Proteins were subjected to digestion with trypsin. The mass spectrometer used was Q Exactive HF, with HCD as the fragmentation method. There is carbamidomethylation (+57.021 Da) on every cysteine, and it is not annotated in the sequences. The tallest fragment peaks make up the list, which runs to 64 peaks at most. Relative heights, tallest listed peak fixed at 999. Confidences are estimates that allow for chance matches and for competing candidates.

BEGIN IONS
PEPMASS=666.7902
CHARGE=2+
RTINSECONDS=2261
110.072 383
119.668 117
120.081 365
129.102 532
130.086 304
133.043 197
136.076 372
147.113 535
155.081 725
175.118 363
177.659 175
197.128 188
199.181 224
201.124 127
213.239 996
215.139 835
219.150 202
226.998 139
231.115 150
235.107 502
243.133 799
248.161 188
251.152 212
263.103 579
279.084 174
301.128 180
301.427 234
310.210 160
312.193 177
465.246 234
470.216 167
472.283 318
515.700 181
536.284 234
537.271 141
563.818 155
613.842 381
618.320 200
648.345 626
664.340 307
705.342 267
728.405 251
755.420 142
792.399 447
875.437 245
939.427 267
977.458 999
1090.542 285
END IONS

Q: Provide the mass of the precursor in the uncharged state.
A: 1331.566 Da; that is (m/z − 1.00728) times 2.

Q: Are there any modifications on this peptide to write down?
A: Yes: oxidation on M4 and oxidation on M8.

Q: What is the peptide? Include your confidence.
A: DFMM(ox)QQTM(ox)LR (0.99)

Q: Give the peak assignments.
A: 120.081 (Imm-F), 175.118 (y1), 235.107 (a2), 263.103 (b2), 470.216 (y7^2), 472.283 (y4-CH4SO), 536.284 (y4), 664.340 (y5), 728.405 (y6-CH4SO), 792.399 (y6), 875.437 (y7-CH4SO), 939.427 (y7)